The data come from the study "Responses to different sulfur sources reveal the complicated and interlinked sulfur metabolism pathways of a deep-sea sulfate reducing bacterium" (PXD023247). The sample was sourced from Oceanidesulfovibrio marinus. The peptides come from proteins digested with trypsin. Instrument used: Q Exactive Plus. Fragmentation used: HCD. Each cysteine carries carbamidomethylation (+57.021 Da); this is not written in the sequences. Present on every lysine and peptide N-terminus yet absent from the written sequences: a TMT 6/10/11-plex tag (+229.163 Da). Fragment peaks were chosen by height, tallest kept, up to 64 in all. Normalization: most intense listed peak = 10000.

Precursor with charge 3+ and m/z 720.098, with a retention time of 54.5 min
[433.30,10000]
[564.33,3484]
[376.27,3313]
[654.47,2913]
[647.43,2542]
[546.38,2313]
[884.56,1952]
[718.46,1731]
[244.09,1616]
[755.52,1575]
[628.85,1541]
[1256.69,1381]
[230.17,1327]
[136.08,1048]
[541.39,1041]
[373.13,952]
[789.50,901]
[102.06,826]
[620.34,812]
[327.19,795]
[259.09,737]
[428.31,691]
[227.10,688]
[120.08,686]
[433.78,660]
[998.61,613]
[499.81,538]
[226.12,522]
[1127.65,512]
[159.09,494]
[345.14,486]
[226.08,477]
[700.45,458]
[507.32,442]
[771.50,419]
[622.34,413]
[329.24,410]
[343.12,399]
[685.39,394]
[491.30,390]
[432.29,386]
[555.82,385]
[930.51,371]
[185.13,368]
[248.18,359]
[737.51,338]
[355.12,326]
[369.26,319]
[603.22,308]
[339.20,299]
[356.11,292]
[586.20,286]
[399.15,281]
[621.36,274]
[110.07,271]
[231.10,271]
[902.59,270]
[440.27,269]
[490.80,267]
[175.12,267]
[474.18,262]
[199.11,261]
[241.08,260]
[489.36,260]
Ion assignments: 433.30: y2+, 376.27: y1+, 654.47: b4+, 647.43: y4+, 546.38: y3+, 884.56: b6+, 718.46: y5+, 244.09: internal-EN, 755.52: b5+, 628.85: y10-H2O++, 1256.69: b9+, 230.17: cleaved tag, 541.39: b3+, 373.13: internal-ENE, 789.50: y6+, 102.06: imm(E), 259.09: internal-EE, 428.31: b2+, 998.61: b7+, 1127.65: b8+, 345.14: internal-TEN, 226.08: internal-EN-H2O, 700.45: y5-H2O+, 507.32: y8-H2O++, 771.50: y6-H2O+, 329.24: b1+, 185.13: internal-LA, 737.51: b5-H2O+, 355.12: internal-ENE-H2O, 231.10: internal-TE, 902.59: y7+, 474.18: internal-TENE, 241.08: internal-EE-H2O
Peptide call: VVLLTENEELAATLGK
Confidence in the match: 99%
Modifications: only the fixed ones | Share of listed intensity explained: 72% | From protein: Glycosyltransferase family 4 protein (E8L03_13020, A0ABX6NGW3) | Species: Oceanidesulfovibrio marinus | Measured neutral mass: 2157.272 Da